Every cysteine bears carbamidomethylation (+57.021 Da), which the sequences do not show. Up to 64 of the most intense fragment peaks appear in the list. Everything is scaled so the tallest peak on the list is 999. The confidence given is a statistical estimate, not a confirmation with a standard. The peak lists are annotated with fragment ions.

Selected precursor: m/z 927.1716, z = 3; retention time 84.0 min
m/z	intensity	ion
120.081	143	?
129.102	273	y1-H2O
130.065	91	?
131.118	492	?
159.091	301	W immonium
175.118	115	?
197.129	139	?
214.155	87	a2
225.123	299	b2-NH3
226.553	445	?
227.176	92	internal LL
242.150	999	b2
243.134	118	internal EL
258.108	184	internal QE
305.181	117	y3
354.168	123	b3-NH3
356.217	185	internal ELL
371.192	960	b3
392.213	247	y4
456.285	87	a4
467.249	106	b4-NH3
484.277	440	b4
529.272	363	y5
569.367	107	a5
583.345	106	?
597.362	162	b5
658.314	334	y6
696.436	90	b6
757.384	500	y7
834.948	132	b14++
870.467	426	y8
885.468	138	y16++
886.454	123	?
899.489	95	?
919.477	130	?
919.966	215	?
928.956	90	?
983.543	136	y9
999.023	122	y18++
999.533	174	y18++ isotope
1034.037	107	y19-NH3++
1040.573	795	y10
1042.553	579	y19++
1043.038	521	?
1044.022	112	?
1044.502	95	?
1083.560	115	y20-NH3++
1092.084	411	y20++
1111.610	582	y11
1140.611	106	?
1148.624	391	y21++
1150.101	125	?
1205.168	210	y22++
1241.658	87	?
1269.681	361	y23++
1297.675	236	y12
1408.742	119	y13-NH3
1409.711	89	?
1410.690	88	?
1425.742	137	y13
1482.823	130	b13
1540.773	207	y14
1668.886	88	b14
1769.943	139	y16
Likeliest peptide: LQELLVSNITKDQWAGLIVEHSTGK [99%]
Modified residues: none
Chemical formula: C124H203N33O39
Calculated mass: 2778.4916 Da
Intensity explained: 78%
Cleavages seen: 19 of 24
Protein match: Membrane carboxypeptidase (Penicillin-binding protein) (Ferpe_1140, H9UCJ8)
Position in protein: 286-310

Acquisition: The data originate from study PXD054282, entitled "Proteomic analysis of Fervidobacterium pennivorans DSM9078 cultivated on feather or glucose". Sample source (organism): Fervidobacterium pennivorans DSM 9078. The sample: strain: DSM 9078; genome: CP003260. Enzyme used for proteolysis: trypsin. What were the spectra measured on? Orbitrap Exploris 480.